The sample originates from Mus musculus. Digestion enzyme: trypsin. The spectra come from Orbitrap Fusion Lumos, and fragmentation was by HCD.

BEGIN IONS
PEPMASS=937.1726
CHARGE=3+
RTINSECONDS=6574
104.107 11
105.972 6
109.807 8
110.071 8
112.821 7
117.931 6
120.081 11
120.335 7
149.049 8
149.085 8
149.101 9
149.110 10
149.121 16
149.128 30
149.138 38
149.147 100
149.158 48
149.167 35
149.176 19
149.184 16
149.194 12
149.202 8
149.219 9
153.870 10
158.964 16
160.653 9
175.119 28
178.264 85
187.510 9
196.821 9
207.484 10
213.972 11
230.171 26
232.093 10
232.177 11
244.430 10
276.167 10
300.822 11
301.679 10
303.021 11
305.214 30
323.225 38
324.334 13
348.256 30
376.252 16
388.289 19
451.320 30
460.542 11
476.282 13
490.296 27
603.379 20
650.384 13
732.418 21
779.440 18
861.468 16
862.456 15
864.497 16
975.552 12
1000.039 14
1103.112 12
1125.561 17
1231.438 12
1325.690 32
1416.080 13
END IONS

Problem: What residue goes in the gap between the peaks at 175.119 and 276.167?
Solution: A difference of 101.048 is observed; it matches threonine (T), residue mass 101.048.

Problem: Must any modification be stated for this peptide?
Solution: Yes, a TMTpro tag on the N-terminus, a TMTpro tag on K9 and carbamidomethylation on C11.

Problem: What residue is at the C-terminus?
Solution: Arginine [R].

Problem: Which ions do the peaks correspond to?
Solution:
- 305.214: whole tag
- 348.256: a1
- 175.119: y1
- 490.296: b2
- 732.418: b4
- 603.379: b3
- 779.440: y10++
- 1125.561: y9
- 376.252: b1
- 861.468: b5
- 864.497: y7
- 476.282: y4
- 120.081: F immonium
- 276.167: y2

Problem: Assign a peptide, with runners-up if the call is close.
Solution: (tmtpro)-ANLEELYDK(tmtpro)TC(cam)QFLSITR - 0.99

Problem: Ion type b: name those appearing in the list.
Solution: b1, b2, b3, b4 and b5.

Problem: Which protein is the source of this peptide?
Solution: Required for meiotic nuclear division protein 1 homolog (Rmnd1, Q8CI78), residues 381 to 398.